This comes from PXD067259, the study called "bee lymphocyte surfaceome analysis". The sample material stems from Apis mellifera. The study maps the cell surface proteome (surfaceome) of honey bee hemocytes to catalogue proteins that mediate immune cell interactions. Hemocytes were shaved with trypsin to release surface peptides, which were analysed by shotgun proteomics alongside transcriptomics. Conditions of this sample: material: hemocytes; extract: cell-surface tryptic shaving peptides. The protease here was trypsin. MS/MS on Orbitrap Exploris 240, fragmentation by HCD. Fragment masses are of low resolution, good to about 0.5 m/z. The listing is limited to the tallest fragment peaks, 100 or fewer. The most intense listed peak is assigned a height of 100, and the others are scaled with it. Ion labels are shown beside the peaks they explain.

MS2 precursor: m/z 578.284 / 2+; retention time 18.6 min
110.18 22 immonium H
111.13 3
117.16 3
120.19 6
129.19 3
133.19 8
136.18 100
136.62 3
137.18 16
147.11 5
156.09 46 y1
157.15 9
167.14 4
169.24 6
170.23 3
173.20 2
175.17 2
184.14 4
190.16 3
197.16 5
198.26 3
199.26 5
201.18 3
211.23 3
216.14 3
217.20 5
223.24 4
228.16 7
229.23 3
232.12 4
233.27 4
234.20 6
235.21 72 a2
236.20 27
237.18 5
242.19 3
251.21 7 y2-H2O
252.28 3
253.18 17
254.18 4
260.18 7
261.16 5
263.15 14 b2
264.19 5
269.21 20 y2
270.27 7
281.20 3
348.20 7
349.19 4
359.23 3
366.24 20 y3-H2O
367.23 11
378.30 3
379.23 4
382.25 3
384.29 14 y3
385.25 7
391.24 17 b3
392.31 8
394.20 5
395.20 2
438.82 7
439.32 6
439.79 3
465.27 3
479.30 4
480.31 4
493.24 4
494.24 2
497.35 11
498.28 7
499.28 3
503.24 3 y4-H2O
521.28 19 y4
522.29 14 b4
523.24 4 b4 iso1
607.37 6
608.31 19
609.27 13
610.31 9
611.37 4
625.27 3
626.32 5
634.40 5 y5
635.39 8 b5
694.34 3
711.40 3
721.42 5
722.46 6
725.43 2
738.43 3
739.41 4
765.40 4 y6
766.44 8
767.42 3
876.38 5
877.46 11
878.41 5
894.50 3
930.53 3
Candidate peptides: {"YVQMIHDLH": "firm, 99%"}
Modifications: none
Theoretical neutral mass: 1154.5543 Da
Share of listed intensity explained: 34%
Termini: one end was not made by the enzyme